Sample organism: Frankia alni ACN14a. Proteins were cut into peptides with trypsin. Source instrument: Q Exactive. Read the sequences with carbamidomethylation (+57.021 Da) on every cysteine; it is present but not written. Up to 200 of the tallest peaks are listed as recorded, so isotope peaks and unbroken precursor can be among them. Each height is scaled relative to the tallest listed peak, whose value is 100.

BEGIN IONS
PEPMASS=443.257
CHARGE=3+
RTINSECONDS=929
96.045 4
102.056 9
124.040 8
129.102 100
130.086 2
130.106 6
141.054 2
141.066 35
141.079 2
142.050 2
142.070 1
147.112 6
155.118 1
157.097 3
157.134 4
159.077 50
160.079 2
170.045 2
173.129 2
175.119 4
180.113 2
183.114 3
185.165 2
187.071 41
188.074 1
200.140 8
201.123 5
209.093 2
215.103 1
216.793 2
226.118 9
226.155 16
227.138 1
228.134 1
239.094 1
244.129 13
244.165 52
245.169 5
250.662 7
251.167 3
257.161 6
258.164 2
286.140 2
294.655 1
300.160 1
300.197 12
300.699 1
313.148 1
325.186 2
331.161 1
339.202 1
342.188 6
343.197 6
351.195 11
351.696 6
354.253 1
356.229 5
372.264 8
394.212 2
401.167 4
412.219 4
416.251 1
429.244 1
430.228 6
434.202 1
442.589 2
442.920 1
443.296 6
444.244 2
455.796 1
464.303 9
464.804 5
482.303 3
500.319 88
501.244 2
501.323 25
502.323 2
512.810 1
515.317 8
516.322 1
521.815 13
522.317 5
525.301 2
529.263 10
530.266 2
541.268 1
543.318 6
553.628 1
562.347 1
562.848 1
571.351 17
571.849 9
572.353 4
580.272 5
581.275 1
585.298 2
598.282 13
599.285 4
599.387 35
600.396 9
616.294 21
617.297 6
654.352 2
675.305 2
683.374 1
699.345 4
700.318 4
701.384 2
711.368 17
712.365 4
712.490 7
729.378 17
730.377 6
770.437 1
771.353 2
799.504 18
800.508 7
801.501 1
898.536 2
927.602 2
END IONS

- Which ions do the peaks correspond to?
  147.112 = y(1), 244.165 = y(2), 372.264 = y(3), 500.319 = y(5), 250.662 = y(5)^2+, 599.387 = y(6), 300.197 = y(6)^2+, 799.504 = y(8), 927.602 = y(9), 464.303 = y(9)^2+, 521.815 = y(10)^2+, 571.351 = y(11)^2+, 187.071 = b(2), 286.140 = b(3), 401.167 = b(4), 529.263 = b(5), 616.294 = b(6), 729.378 = b(7), 129.102 = y(1)-H2O, 130.086 = y(1)-NH3, 226.155 = y(2)-H2O, 227.138 = y(2)-NH3, 354.253 = y(3)-H2O, 512.810 = y(10)-H2O^2+, 562.347 = y(11)-H2O^2+, 598.282 = b(6)-H2O, 711.368 = b(7)-H2O, 159.077 = a(2), 701.384 = a(7), 157.097 = int VG, 173.129 = int SI-CO, 183.114 = int SI-H2O, 200.140 = int AK, 201.123 = int SI, 215.103 = int VD, 228.134 = int VGA, 244.129 = int DK, 257.161 = int GAK, 331.161 = int DKS, 343.197 = int VDK, 356.229 = int VGAK, 430.228 = int VDKS, 444.244 = int DKSI, 102.056 = immonium E, 130.106 = y(1)-H2O M+1, 160.079 = a(2) M+1, 188.074 = b(2) M+1, 245.169 = y(2) M+1, 251.167 = y(5)^2+ M+1, 258.164 = int GAK M+1, 300.699 = y(6)^2+ M+1, 464.804 = y(9)^2+ M+1, 501.323 = y(5) M+1, 502.323 = y(5) M+2, 522.317 = y(10)^2+ M+1, 530.266 = b(5) M+1, 562.848 = y(11)-H2O^2+ M+1, 571.849 = y(11)^2+ M+1, 572.353 = y(11)^2+ M+2, 599.285 = b(6)-H2O M+1, 600.396 = y(6) M+1, 617.297 = b(6) M+1, 730.377 = b(7) M+1, 800.508 = y(8) M+1

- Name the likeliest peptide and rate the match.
  GEVDKSIVGAKPK
Posterior probability: 99%

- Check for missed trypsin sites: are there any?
  1 missed: after K5.